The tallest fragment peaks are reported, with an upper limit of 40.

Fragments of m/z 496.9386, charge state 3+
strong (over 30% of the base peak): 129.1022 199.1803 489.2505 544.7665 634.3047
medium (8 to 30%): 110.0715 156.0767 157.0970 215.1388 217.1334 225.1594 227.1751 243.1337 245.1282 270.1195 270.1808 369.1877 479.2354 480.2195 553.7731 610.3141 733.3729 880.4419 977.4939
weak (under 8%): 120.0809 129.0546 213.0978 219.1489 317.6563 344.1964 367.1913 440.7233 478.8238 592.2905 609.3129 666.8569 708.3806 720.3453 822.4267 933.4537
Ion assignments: immonium H = 110.07, immonium F = 120.08, a2 = 129.10, y1 = 156.08, b2 = 157.10, LL-CO internal = 199.18, y2 = 213.10, LE-CO internal = 215.14, PF-CO internal = 217.13, LL internal = 227.18, LE internal = 243.13, PF internal = 245.13, y3 = 270.12, b3 = 270.18, y6²⁺ = 317.66, PFV internal = 344.20, y7²⁺ = 367.19, y4 = 369.19, y8²⁺ = 440.72, y5-NH3 = 480.22, y9²⁺ = 489.25, y10-H2O²⁺ = 544.77, y10²⁺ = 553.77, PFVHQ internal = 609.31, y11²⁺ = 610.31, y6 = 634.30, y12²⁺ = 666.86, PFVHQV internal = 708.38, y7 = 733.37, y8 = 880.44, y9 = 977.49
Putative peptide: GVLLEPFVHQVGGH, confident
Modified residues: none; Molecular formula: C69H105N19O18; Calculated mass: 1487.7885 Da; Mass error: +3.7 ppm; Share of listed intensity explained: 92%; Source protein: Inositol hexakisphosphate kinase 2 (IP6K2, Q9UHH9); Protein positions: 16-29; Protein's organism: Homo sapiens; Measured neutral mass: 1487.794 Da

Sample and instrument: Sample: Homo sapiens. Fragmentation used: HCD.